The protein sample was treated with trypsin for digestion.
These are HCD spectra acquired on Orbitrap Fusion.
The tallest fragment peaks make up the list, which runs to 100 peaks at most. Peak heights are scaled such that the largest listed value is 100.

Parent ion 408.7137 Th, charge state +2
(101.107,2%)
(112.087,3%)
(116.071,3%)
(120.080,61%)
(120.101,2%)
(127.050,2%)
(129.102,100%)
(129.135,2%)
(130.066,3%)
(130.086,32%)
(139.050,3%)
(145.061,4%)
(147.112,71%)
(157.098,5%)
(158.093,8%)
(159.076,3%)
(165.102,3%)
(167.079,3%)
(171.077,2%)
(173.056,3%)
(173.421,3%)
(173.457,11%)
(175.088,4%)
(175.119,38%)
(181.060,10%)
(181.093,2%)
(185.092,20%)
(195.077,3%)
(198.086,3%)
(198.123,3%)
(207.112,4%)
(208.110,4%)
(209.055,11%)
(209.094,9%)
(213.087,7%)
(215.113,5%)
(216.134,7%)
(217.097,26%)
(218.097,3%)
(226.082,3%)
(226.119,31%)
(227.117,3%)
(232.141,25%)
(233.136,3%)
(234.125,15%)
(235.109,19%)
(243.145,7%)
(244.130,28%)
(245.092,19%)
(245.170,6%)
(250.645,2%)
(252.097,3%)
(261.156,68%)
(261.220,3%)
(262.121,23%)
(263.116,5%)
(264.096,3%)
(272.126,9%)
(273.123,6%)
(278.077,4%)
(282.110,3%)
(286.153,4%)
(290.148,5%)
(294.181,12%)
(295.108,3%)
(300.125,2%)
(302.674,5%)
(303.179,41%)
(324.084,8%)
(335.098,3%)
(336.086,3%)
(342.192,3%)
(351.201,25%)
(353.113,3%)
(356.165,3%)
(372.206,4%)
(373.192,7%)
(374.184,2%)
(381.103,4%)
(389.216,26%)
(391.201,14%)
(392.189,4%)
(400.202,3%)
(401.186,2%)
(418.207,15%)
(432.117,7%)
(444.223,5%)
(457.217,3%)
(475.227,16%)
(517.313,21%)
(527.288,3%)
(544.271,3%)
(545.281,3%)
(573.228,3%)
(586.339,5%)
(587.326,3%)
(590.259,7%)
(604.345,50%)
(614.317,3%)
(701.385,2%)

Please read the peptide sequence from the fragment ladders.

The precursor ion at m/z 408.7137 carries charge 2+, so its neutral mass is 815.413 Da.

Beginning at water plus a proton (19.018), read the y ions from the C-terminus:
y1 175.119: +156.101 = R
y2 290.148: +115.029 = D
y3 389.216: +99.068 = V
y4 517.313: +128.097 = K
y5 604.345: +87.032 = S
y6 701.385: +97.040 = P
Intact peptide (MH+) less the final y ion: 115.04 = D

Beginning at a proton (1.007), read the b ions from the N-terminus:
b2 213.087: +212.080 = a gap that may be D + P (this step gives no order)
b3 300.125: +87.038 = S
b5 527.288: +227.163 = a gap that may be K + V (this step gives no order)
From the end of the b ladder to the whole peptide (MH+, less water): 271.12 = a gap that may be D + R (this step gives no order)

So the match is DPSKVDR, and its mass works out to 815.414 Da.

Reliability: 99%
Ion assignments: 101.107: immonium K | 112.087: immonium R-NH3 | 158.093: y1-NH3 | 175.119: y1 | 185.092: a2 | 195.077: b2-H2O | 213.087: b2 | 250.645: y4-NH3++ | 272.126: a3 | 273.123: y2-NH3 | 282.110: b3-H2O | 290.148: y2 | 300.125: b3 | 302.674: y5++ | 342.192: y6-H2O++ | 351.201: y6++ | 389.216: y3 | 400.202: precursor-NH3++ | 517.313: y4 | 527.288: b5 | 586.339: y5-H2O | 587.326: y5-NH3 | 604.345: y5 | 701.385: y6